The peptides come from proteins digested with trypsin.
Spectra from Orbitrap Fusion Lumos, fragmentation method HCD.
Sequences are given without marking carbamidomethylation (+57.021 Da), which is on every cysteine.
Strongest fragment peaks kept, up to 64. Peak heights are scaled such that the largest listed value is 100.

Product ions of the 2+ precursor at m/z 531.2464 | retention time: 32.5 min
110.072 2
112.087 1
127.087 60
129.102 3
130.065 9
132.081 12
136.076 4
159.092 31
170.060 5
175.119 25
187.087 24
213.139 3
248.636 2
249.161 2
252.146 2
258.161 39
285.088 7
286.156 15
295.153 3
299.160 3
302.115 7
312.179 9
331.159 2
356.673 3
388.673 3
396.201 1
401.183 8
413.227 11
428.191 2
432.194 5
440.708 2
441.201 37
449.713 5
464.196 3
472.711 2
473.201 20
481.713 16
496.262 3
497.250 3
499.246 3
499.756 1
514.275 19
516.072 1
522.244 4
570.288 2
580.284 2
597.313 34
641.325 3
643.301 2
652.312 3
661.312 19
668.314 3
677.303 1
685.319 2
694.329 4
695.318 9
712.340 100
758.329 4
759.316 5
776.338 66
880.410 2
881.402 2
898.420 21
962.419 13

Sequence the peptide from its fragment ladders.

The precursor ion (m/z 531.2464, charge 2+) has a neutral mass of 1060.478 Da.

From the C-terminus, the y series, with water plus one proton (19.018) as its origin:
y1 175.119: +156.101 = R
y2 312.179: +137.060 = H
y3 413.227: +101.048 = T
y4 514.275: +101.048 = T
y5 661.312: +147.037 = M(+15.99)
y6 776.338: +115.026 = D
y7 962.419: +186.081 = W
Interval from the last y ion to the full peptide (MH+): 99.07 = V

For the b series, read from the N-terminus and start from a proton (1.007):
b2 286.156: +285.149 = a gap, perhaps E + R, or V + W
b3 401.183: +115.027 = D

It matches VWDM[+15.9949]TTHR, which is 1060.476 Da by calculation.

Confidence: 0.99
Fragment annotation: 175.119 y1 +R; 312.179 y2 +H; 413.227 y3 +T; 514.275 y4 +T; 661.312 y5 +M[+15.9949]; 331.159 y5^2; 776.338 y6 +D; 388.673 y6^2; 962.419 y7 +W; 481.713 y7^2; 286.156 b2 +VW; 401.183 b3 +D; 295.153 y2-NH3; 396.201 y3-NH3; 496.262 y4-H2O; 497.250 y4-NH3; 248.636 y4-H2O^2; 597.313 y5-CH4SO; 643.301 y5-H2O; 299.160 y5-CH4SO^2; 712.340 y6-CH4SO; 758.329 y6-H2O; 759.316 y6-NH3; 356.673 y6-CH4SO^2; 898.420 y7-CH4SO; 449.713 y7-CH4SO^2; 472.711 y7-H2O^2; 473.201 y7-NH3^2; 258.161 a2; 499.246 precursor-CH4SO^2; 522.244 precursor-H2O^2; 302.115 int WD; 110.072 immonium H; 112.087 immonium R-NH3; 159.092 immonium W